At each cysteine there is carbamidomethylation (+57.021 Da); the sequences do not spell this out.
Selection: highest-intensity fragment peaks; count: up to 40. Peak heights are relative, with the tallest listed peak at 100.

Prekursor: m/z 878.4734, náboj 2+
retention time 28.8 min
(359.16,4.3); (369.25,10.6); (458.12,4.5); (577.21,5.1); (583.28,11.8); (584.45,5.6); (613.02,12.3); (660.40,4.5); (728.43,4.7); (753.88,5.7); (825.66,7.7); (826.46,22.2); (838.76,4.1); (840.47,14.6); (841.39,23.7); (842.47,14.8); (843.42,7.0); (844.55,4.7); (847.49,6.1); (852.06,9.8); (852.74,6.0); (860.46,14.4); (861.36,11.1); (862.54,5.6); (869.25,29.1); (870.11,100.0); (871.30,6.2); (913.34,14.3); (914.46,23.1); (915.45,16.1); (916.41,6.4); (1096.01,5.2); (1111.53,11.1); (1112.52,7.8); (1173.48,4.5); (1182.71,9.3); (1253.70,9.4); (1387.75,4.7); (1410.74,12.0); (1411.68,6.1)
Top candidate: QFNIAAGVEKDTLPPR [good]
Modifications: none | Elemental formula: C78H126N22O24 | Precursor mass error: +0.4 ppm | Share of listed intensity explained: 29% | Backbone bonds with an ion: 6 of 15 | Order taken from the database: Q1-I4, G7-E9, K10-D11, T12-L13, P14-R16
Interpreted peaks: 369.25 = y(3)+, 583.28 = y(5)+, 826.46 = y(7)+, 1111.53 = y(10)+, 1182.71 = y(11)+, 1253.70 = y(12)+, 1173.48 = b(11)+, 1387.75 = b(13)+, 913.34 = b(9)-NH3+, 869.25 = parent-H2O++, 584.45 = y(5)+ iso1, 1112.52 = y(10)+ iso1

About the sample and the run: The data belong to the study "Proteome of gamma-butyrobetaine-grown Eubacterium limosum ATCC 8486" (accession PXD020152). organism=Eubacterium limosum. The sample: strain: ATCC 8486; genome: CP019962.1; material: cells; treatment: gamma-butyrobetaine as growth substrate; dose: 50 mM; medium: defined anaerobic low salt medium. Digestion enzyme: trypsin. The spectra were recorded on Orbitrap Fusion. Fragments were measured at unit resolution, so match them within 0.5 m/z.